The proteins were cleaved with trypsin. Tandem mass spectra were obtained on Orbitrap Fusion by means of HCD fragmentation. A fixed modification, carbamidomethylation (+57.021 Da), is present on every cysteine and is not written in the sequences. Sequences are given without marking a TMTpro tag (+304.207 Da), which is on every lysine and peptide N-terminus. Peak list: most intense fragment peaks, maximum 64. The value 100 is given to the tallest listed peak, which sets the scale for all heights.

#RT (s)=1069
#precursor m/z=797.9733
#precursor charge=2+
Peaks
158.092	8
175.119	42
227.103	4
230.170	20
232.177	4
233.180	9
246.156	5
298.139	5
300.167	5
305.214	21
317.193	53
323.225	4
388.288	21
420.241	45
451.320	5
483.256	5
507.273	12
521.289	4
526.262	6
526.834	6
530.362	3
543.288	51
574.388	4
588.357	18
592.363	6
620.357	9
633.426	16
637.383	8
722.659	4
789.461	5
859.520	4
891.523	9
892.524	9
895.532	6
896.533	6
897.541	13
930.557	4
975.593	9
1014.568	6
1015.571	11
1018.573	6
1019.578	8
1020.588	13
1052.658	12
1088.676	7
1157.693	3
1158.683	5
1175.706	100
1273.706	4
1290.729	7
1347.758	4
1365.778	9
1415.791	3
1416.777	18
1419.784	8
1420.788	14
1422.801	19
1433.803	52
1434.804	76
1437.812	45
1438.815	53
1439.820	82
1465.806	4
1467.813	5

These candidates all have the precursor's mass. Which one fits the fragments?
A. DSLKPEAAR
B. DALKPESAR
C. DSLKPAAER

Selected: A, DSLKPEAAR. The b and y ions that match come to 13 for A, 5 for B and 11 for C.

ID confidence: very high, 99%
Annotated peaks: 158.092 = y1-NH3; 175.119 = y1; 246.156 = y2; 298.139 = internal PEA; 300.167 = y3-NH3; 305.214 = whole tag; 317.193 = y3; 420.241 = b1; 507.273 = b2; 526.262 = y5-NH3; 526.834 = b4^2; 543.288 = y5; 588.357 = y8^2; 592.363 = a3; 620.357 = b3; 633.426 = internal SLK; 789.461 = precursor-NH3^2; 975.593 = y6; 1052.658 = b4; 1088.676 = y7; 1157.693 = y8-H2O; 1158.683 = y8-NH3; 1175.706 = y8